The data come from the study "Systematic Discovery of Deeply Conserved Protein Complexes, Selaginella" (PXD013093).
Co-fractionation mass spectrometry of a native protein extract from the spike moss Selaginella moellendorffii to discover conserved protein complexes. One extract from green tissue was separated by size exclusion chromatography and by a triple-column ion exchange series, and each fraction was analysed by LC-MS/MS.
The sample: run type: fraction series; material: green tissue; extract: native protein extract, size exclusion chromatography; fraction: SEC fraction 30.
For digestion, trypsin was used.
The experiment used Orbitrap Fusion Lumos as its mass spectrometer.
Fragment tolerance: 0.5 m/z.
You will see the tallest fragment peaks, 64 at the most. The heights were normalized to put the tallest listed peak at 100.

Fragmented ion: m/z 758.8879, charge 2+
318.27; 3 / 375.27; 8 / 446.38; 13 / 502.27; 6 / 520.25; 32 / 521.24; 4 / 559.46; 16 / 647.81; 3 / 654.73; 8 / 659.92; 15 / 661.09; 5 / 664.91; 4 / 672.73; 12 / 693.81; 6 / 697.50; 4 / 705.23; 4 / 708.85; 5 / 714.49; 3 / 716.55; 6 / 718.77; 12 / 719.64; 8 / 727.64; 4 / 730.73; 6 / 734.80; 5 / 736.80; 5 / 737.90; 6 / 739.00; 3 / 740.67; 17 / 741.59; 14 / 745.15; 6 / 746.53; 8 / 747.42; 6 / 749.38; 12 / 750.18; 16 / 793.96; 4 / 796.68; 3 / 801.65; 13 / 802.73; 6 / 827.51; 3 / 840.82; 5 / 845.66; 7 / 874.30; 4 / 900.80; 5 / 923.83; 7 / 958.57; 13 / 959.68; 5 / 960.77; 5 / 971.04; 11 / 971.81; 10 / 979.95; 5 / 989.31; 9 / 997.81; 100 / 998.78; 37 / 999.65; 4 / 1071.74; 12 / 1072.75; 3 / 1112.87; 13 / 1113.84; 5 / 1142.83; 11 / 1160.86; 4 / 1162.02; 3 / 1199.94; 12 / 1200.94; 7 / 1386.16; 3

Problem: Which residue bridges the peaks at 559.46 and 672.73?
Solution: The peaks are 113.27 apart, matching leucine or isoleucine (L/I) with residue mass 113.08.

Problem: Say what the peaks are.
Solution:
- b3, 318.27
- y3, 375.27
- y4, 446.38
- b5-H2O, 502.27
- b5, 520.25
- b5 isotope, 521.24
- y5, 559.46
- y6-H2O, 654.73
- y6, 672.73
- b7, 716.55
- precursor-H2O++, 750.18
- y7, 801.65
- y7 isotope, 802.73
- b8-H2O, 827.51
- b8, 845.66
- y8, 900.80
- b9, 958.57
- b9 isotope, 959.68
- y9, 997.81
- y9 isotope, 998.78
- b10, 1071.74
- b10 isotope, 1072.75
- y10, 1112.87
- y10 isotope, 1113.84
- b11, 1142.83
- y11, 1199.94
- y11 isotope, 1200.94

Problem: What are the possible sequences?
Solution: MGESDPVELLASLR
Confidence: 0.99
Other contenders: -

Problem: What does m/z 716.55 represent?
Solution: The peak at m/z 716.55 is assigned to b7, which represents the first 7 residues (MGESDPV), charge 1+.